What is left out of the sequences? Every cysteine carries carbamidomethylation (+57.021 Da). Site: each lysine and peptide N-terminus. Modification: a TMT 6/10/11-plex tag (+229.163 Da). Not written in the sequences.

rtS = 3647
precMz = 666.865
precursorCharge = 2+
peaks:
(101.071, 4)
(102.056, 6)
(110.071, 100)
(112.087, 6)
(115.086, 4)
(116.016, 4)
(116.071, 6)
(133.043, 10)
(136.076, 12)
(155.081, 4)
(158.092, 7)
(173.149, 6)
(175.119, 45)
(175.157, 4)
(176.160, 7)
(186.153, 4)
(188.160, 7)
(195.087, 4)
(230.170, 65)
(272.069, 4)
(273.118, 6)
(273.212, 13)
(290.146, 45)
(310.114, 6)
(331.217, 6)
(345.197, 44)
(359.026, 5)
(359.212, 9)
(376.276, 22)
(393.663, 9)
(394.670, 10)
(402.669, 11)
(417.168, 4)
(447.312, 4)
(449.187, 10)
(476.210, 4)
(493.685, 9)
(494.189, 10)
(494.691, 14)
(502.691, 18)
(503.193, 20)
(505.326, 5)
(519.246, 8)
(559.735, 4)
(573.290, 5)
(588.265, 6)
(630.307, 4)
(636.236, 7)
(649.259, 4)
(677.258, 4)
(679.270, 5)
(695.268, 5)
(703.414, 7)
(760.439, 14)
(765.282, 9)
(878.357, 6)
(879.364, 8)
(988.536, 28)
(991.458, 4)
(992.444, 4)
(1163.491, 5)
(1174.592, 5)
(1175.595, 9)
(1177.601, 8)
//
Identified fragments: 102.056: immonium E, 230.170: tag ion, 345.197: b1, 376.276: y1, 505.326: y2, 573.290: b3, 630.307: b4, 703.414: y4, 760.439: y5, 988.536: y7
Proposed peptide: DPMGPTEK
Confidence in the match: very high
Other contenders: none in contention
PTMs: only the fixed ones
Theoretical neutral mass: 1331.7161 Da
Bonds covered: 5 of 7
Taxon: Canis lupus
Measured neutral mass: 1331.715 Da
Order not shown by the fragments: P2-M3, P5-T6

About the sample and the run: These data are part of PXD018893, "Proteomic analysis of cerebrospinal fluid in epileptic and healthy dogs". The sample was prepared from Canis lupus familiaris. Sample details: material: cerebrospinal fluid. Cleavage enzyme: trypsin. Acquisition was done on Q Exactive Plus.